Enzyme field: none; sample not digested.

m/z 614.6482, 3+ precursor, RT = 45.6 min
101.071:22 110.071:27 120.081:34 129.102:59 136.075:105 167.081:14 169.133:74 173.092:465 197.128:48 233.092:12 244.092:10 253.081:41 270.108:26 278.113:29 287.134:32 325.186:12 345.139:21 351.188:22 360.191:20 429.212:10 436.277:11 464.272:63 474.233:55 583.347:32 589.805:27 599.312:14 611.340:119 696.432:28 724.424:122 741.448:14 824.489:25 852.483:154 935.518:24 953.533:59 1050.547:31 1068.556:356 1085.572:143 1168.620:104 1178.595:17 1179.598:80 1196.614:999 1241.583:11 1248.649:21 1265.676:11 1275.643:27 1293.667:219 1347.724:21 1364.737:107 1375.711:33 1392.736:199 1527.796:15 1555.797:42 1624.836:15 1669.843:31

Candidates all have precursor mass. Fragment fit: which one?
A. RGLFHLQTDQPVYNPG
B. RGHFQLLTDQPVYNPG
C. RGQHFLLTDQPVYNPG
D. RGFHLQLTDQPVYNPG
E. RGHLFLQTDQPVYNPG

E, which is RGHLFLQTDQPVYNPG.

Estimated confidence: almost certain, 99%
Labelled peaks:
173.092  y2
287.134  y3
351.188  b3
464.272  b4
611.340  b5
724.424  b6
852.483  b7
953.533  b8
1068.556  b9
1196.614  b10
1293.667  b11
1392.736  b12
1555.797  b13
1669.843  b14
270.108  y3-NH3
935.518  b8-H2O
1050.547  b9-H2O
1178.595  b10-H2O
1179.598  b10-NH3
589.805  b10-H2O^2
1375.711  b12-NH3
436.277  a4
583.347  a5
696.432  a6
824.489  a7
1168.620  a10
1265.676  a11
1364.737  a12
1527.796  a13
169.133  internal PV-CO
197.128  internal PV
244.092  internal DQ
278.113  internal YN
325.186  internal QPV
345.139  internal QTD
360.191  internal PVY
474.233  internal PVYN
101.071  imm(Q)
110.071  imm(H)
120.081  imm(F)
136.075  imm(Y)